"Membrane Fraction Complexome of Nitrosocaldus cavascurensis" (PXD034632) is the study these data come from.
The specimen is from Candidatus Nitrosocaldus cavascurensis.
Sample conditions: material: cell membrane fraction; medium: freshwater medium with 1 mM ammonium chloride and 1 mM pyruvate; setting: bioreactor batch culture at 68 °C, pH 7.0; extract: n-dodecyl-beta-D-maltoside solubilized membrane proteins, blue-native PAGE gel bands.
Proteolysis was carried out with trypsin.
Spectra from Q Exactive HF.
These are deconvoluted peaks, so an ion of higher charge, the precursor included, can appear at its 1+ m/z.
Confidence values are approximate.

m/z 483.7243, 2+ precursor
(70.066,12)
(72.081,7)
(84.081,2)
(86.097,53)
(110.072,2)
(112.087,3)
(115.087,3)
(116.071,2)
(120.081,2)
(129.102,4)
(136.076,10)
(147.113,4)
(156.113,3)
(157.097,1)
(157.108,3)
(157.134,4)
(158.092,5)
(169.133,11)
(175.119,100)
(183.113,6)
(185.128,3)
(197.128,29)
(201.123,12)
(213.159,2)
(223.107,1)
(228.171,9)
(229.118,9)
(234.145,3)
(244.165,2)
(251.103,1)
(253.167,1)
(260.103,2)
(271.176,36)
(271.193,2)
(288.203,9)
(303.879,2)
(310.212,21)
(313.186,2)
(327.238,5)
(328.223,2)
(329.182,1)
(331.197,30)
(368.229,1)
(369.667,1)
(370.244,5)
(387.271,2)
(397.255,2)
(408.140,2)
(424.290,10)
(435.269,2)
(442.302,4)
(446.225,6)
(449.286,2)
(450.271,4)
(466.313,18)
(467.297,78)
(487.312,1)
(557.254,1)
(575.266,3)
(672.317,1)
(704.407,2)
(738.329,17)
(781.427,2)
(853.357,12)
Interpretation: LDYEDPSK, probability 0.99
Elemental formula: C42H63N9O17; Monoisotopic mass: 965.4342 Da; Intensity explained: 31%; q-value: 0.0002; Order not shown by the fragments: none
Ion assignments: 70.066 is imm P, 84.081 is imm K-17, 86.097 is imm L/I, 129.102 is y1-18, 136.076 is imm Y, 147.113 is y1, 201.123 is a2, 229.118 is b2, 234.145 is y2, 313.186 is y3-18, 331.197 is y3, 369.667 is y6^2, 408.140 is internal DYE, 446.225 is y4, 557.254 is y5-18, 575.266 is y5, 738.329 is y6, 853.357 is y7